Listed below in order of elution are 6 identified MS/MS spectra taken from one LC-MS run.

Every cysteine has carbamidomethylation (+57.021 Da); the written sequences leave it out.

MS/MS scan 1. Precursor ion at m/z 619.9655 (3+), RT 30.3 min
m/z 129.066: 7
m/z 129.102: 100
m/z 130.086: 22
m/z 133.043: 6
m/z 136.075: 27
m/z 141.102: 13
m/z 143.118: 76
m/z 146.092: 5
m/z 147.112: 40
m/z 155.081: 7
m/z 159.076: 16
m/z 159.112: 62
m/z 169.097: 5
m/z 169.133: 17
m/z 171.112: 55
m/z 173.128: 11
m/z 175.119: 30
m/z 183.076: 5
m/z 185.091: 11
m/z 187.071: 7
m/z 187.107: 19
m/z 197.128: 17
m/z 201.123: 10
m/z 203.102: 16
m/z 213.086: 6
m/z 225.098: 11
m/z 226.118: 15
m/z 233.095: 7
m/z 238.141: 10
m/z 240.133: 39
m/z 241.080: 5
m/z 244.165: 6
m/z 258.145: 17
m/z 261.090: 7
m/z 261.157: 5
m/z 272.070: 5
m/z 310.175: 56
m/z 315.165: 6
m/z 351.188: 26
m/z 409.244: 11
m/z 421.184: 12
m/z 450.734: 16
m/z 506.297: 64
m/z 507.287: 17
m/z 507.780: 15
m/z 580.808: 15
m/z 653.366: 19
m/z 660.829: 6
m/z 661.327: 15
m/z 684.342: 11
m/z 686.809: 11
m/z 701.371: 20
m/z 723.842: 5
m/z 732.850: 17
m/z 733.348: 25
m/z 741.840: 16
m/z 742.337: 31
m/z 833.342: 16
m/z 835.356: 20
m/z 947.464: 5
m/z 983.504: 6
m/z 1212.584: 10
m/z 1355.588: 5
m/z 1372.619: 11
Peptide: VASVQCDNSDKFPVYK as its M+1 isotope 0.90
Formula: C81H125N21O27S; Monoisotopic mass: 1855.8774 Da; Bonds covered: 10 of 15; Protein match: Platelet glycoprotein Ib alpha chain (GP1BA, P07359); Protein's organism: Homo sapiens
What each peak is: {"y1-18": 129.102, "y1-17": 130.086, "C(cam) immonium": 133.043, "Y immonium": 136.075, "a2": 143.118, "y1": 147.112, "internal AS": 159.076, "internal SV-28": 159.112, "internal SV-18": 169.097, "internal PV-28": 169.133, "b2": 171.112, "internal SV": 187.107, "internal PV": 197.128, "b3-18": 240.133, "b3": 258.145, "y2": 310.175, "internal SVQ": 315.165, "y3": 409.244, "y4": 506.297, "y5": 653.366, "y11^2": 686.809, "y12-18^2": 741.840, "y12-17^2": 742.337, "y8": 983.504, "y10": 1212.584, "y11-17": 1355.588, "y11": 1372.619}

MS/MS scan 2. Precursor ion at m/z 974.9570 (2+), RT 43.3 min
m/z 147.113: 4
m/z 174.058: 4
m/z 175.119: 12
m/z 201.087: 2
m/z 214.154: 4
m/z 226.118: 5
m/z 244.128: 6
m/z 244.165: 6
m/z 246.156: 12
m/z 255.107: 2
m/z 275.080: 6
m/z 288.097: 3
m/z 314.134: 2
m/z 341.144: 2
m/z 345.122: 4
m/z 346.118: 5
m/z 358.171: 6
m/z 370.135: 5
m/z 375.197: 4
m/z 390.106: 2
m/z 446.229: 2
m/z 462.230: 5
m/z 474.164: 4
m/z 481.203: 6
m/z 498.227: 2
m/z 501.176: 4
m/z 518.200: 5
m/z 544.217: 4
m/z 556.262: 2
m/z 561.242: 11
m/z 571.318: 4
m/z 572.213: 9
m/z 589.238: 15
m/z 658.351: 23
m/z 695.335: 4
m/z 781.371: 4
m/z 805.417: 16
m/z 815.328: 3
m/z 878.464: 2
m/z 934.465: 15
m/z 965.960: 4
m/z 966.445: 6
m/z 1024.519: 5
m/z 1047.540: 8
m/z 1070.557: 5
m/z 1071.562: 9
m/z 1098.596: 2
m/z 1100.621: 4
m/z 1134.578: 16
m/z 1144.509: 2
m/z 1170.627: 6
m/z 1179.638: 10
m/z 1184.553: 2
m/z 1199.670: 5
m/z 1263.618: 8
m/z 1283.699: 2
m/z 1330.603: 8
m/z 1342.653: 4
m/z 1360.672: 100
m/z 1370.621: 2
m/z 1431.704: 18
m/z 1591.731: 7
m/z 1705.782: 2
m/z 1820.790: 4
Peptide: KDNCAPESIEFPVSEAR 0.99
Formula: C82H129N23O30S; Monoisotopic mass: 1947.8996 Da; Bonds covered: 15 of 16; Protein match: Integrin beta-3 (ITGB3, P05106); Protein's organism: Homo sapiens
What each peak is: {"y1": 175.119, "internal EA": 201.087, "b2-18": 226.118, "b2": 244.128, "y2": 246.156, "internal NC": 275.080, "internal PES": 314.134, "b3-17": 341.144, "internal NCA": 346.118, "b3": 358.171, "y3": 375.197, "internal DNC": 390.106, "y4": 462.230, "b4-17": 501.176, "b4": 518.200, "internal PESIE": 556.262, "a5": 561.242, "b5-17": 572.213, "b5": 589.238, "y6": 658.351, "y7": 805.417, "b7": 815.328, "y8": 934.465, "prec-18^2": 965.960, "prec-17^2": 966.445, "y9": 1047.540, "y10": 1134.578, "y11": 1263.618, "y12-18": 1342.653, "y12": 1360.672, "y13": 1431.704, "y14": 1591.731, "y15": 1705.782, "y16": 1820.790}

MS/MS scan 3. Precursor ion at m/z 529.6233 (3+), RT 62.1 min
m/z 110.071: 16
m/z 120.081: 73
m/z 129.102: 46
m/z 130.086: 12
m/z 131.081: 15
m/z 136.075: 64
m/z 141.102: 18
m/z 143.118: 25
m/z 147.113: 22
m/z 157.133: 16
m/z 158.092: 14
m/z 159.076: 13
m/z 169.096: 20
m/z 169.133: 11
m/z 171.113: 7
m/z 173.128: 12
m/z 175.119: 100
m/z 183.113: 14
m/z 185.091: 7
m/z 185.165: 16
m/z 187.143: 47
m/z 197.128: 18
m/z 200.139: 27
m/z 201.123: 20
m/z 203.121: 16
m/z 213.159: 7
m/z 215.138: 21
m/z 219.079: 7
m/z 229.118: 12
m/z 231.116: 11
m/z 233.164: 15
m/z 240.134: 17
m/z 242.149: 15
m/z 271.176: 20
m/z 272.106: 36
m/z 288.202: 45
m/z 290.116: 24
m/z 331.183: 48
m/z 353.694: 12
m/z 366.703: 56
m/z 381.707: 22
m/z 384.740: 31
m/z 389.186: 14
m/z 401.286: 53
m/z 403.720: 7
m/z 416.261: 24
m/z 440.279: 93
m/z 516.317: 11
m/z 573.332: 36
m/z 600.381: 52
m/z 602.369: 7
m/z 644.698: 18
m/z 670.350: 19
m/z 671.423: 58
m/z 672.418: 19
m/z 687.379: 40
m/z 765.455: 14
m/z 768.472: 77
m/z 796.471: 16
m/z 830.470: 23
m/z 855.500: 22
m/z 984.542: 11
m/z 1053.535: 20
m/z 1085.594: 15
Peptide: ASMVITESPAALQLR 0.99
Formula: C68H119N19O22S; Monoisotopic mass: 1585.8498 Da; Bonds covered: 12 of 14; Protein match: Stomatin (STOM, P27105); Protein's organism: Homo sapiens
What each peak is: {"a2": 131.081, "y1-17": 158.092, "b2": 159.076, "y1": 175.119, "internal PAA": 240.134, "y2-17": 271.176, "b3-18": 272.106, "y2": 288.202, "b3": 290.116, "y7^2": 384.740, "b4": 389.186, "y3": 416.261, "y5": 600.381, "y6": 671.423, "y7": 768.472, "y8": 855.500, "y9": 984.542, "y10": 1085.594}

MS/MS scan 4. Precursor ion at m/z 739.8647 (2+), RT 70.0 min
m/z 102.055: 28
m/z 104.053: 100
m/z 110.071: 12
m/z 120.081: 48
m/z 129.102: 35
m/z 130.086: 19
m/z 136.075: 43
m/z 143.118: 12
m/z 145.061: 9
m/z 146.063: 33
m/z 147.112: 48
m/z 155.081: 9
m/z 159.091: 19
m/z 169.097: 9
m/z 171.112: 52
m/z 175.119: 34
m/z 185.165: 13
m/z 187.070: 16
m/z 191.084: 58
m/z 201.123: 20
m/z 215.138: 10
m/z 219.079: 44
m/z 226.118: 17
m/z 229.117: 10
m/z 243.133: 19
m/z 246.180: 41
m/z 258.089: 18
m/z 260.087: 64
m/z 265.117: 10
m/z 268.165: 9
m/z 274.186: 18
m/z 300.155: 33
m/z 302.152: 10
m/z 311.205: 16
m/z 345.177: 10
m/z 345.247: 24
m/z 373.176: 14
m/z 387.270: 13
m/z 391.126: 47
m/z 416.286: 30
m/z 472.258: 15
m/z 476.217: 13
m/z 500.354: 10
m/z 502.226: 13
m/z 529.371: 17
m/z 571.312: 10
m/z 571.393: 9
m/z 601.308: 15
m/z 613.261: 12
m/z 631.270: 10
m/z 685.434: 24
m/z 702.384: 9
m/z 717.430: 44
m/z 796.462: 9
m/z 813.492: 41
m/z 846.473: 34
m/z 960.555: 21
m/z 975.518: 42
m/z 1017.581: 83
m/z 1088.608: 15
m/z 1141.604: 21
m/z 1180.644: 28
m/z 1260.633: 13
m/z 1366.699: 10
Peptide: MSGDLEEGMLAVVK 0.99
Formula: C62H107N15O22S2; Monoisotopic mass: 1477.7157 Da; Bonds covered: 10 of 13; Protein match: Annexin A11 (ANXA11, P50995); Protein's organism: Homo sapiens
What each peak is: {"E immonium": 102.055, "M immonium": 104.053, "y1-18": 129.102, "y1-17": 130.086, "y1": 147.112, "a2": 191.084, "b2": 219.079, "y2": 246.180, "b3-18": 258.089, "internal SGD": 260.087, "internal GML": 302.152, "y3": 345.247, "b4": 391.126, "y4": 416.286, "y5": 529.371, "y7": 717.430, "y8": 846.473, "y9": 975.518, "y10": 1088.608}

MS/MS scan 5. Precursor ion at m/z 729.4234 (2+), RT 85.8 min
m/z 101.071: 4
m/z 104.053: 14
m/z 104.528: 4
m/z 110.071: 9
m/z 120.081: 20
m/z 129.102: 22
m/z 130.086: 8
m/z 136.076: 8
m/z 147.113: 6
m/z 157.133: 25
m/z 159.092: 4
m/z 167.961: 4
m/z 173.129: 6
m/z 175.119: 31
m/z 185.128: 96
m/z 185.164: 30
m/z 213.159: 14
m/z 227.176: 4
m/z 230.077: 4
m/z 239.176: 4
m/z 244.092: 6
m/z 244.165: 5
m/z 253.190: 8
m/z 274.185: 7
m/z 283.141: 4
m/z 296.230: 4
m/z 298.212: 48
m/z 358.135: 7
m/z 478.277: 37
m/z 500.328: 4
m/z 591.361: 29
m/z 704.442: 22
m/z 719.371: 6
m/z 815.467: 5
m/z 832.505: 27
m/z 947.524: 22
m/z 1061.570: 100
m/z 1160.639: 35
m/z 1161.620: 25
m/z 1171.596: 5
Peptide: LALVNDQLLGFVR 0.99
Formula: C67H112N18O18; Monoisotopic mass: 1456.8402 Da; Bonds covered: 10 of 12; Protein match: Sister chromatid cohesion protein PDS5 homolog A (PDS5A, Q29RF7); Protein's organism: Homo sapiens
What each peak is: {"Q immonium": 101.071, "F immonium": 120.081, "a2": 157.133, "y1": 175.119, "b2": 185.128, "internal LV-28": 185.164, "internal LV": 213.159, "internal LL": 227.176, "internal ND": 230.077, "internal DQ": 244.092, "y2": 274.185, "b3": 298.212, "internal NDQ": 358.135, "y4": 478.277, "y5": 591.361, "y6": 704.442, "y7-17": 815.467, "y7": 832.505, "y8": 947.524, "y9": 1061.570, "y10": 1160.639}

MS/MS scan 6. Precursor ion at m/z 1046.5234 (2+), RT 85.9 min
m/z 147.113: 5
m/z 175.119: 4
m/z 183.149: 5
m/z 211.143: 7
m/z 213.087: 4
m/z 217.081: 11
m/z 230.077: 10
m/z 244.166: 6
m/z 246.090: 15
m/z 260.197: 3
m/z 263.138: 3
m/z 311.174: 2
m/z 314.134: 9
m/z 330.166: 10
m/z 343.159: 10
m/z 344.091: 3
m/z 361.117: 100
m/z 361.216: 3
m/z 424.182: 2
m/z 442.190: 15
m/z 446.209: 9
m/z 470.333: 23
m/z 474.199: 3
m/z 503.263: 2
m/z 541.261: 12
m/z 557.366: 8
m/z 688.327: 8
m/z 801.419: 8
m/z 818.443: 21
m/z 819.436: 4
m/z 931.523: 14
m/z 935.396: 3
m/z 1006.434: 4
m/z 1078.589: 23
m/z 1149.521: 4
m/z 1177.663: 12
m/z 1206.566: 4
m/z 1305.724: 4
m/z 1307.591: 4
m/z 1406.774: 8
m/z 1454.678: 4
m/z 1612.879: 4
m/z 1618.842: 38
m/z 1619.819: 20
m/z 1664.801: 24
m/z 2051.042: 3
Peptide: MNDLPDTQVFICTSPLLK 0.99
Formula: C92H150N22O29S2; Monoisotopic mass: 2091.0380 Da; Bonds covered: 13 of 17; Protein match: 5'(3')-deoxyribonucleotidase, cytosolic type (NT5C, Q8TCD5); Protein's organism: Homo sapiens
What each peak is: {"y1": 147.113, "internal LP-28": 183.149, "internal LP": 211.143, "internal PD": 213.087, "internal DT": 217.081, "internal ND": 230.077, "b2": 246.090, "y2": 260.197, "internal PDT": 314.134, "internal NDL": 343.159, "b3-17": 344.091, "b3": 361.117, "internal PDTQ": 442.190, "a4": 446.209, "y4": 470.333, "b4": 474.199, "internal PDTQV": 541.261, "y5": 557.366, "internal PDTQVF": 688.327, "y7-17": 801.419, "y7": 818.443, "y8": 931.523, "y9": 1078.589, "y10": 1177.663, "y11": 1305.724, "y12": 1406.774, "y14": 1618.842}

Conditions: The material is from Homo sapiens. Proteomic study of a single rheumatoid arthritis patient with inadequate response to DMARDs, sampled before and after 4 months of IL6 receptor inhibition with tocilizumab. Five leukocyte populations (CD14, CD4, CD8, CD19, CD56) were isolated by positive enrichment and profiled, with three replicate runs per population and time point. Leukocyte subsets isolated from blood by positive magnetic enrichment of CD14, CD4, CD8, CD19 and CD56; quantitative proteome analysis by LC-MS/MS on a Q Exactive. Peptide fragmentation: HCD.